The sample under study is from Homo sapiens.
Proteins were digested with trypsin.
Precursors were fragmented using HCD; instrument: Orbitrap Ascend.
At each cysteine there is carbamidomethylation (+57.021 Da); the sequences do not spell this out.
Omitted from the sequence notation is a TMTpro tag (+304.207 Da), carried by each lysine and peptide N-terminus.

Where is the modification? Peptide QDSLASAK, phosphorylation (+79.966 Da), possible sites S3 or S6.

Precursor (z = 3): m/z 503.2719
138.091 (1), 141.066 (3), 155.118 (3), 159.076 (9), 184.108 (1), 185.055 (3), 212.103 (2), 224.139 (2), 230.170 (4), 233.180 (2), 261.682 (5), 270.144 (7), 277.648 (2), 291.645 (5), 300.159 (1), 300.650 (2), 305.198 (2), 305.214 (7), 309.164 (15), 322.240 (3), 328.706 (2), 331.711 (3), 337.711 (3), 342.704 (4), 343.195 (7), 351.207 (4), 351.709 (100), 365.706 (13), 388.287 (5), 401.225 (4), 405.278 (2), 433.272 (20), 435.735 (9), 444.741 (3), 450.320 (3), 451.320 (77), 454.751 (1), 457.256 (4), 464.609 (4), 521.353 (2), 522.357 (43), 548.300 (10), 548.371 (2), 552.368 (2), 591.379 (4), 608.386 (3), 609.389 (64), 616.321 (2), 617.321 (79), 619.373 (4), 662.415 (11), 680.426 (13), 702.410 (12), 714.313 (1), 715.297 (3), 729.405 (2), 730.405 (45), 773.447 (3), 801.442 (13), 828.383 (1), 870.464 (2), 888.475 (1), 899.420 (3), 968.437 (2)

The site is S3, that is, QDS(ph)LASAK. When tested against y3 at 609.389, y4 at 680.426 and b3 at 715.297, the placement at S3 holds and the placement at S6 does not.

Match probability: 99%
Annotation: 141.066 int. AS-H2O; 159.076 int. AS; 261.682 y2 2+; 305.198 y3 2+; 305.214 intact tag; 331.711 y4-H2O 2+; 343.195 int. LASA; 405.278 a1; 433.272 b1; 451.320 y1; 522.357 y2; 548.300 b2; 591.379 y3-H2O; 609.389 y3; 617.321 b3-H3PO4; 662.415 y4-H2O; 680.426 y4; 715.297 b3; 730.405 b4-H3PO4; 801.442 b5-H3PO4; 828.383 b4; 888.475 b6-H3PO4; 899.420 b5; 968.437 b6-H2O